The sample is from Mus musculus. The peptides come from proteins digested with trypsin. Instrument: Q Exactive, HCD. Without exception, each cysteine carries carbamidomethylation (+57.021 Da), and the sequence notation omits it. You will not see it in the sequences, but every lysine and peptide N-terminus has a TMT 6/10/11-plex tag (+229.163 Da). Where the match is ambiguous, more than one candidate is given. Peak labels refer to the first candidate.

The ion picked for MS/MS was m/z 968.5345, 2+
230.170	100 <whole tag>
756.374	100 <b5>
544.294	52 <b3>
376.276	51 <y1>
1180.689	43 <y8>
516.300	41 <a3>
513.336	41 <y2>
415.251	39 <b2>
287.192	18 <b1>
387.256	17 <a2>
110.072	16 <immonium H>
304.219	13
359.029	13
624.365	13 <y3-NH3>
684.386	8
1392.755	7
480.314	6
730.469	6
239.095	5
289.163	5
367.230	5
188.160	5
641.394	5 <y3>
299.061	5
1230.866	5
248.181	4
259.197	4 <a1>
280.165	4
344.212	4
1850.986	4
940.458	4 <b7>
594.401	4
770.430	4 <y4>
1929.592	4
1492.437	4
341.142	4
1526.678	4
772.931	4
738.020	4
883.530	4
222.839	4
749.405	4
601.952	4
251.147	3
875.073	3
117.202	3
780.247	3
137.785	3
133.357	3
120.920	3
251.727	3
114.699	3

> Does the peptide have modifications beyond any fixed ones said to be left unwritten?
The answer is no.

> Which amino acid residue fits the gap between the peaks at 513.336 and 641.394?
The gap amounts to 128.058; the matching residue is glutamine (Q) at residue mass 128.059.

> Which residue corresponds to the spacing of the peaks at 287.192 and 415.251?
They sit 128.059 apart, and that matches glutamine (Q) (residue mass 128.059).

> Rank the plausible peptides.
GQEPDPSLLEQHK, probability 99%

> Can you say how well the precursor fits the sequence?
Error +4.0 ppm vs. calculated m/z 968.5306.

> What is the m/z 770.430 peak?
At m/z 770.430 the ion is y4, which denotes the last 4 residues (EQHK), charge 1+.

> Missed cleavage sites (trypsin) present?
Count: 0.